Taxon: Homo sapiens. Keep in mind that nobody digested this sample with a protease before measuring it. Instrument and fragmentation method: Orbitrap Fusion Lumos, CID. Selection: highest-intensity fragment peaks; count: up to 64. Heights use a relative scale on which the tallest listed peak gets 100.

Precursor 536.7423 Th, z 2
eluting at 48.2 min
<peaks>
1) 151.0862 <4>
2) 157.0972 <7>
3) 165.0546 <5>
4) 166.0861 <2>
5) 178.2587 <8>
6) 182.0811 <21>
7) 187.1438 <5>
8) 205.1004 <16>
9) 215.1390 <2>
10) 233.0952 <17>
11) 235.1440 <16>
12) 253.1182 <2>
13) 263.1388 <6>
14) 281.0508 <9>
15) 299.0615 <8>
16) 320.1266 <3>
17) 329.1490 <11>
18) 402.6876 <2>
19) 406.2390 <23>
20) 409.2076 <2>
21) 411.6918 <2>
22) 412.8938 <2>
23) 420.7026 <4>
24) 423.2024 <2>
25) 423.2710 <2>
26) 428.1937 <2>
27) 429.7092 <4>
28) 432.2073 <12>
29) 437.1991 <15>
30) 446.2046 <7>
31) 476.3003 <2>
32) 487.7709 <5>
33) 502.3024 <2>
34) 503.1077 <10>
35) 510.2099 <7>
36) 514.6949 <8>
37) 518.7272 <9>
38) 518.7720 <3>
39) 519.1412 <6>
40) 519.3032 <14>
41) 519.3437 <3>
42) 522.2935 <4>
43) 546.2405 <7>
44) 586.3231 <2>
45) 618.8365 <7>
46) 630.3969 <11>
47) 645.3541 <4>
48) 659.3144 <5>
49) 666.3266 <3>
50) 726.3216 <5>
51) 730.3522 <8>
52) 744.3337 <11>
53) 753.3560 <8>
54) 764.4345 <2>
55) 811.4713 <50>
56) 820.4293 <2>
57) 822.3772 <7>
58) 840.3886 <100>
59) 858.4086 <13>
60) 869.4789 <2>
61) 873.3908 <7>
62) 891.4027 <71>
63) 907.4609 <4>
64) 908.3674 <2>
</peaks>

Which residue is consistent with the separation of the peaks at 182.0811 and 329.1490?
Spacing 147.0679 -> phenylalanine (F), residue mass 147.0684.

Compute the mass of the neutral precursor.
The neutral mass is 1071.470 Da, from (m/z − 1.00728) × 2.

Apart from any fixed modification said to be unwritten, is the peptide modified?
None to report.

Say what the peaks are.
y1 +Y 182.08 | y2 +F 329.15 | y5 +SHL 666.33 | y6 +S 753.36 | y7 +S 840.39 | b2 +TM 233.10 | b3 +S 320.13 | b7 744.33 | b8 +F 891.40 | b8++ 446.20 | y7-H2O 822.38 | y7-H2O++ 411.69 | b7-H2O 726.32 | b8-H2O 873.39 | b8-H2O++ 437.20 | a2 205.10

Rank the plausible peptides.
TMSSSHLFY (99%)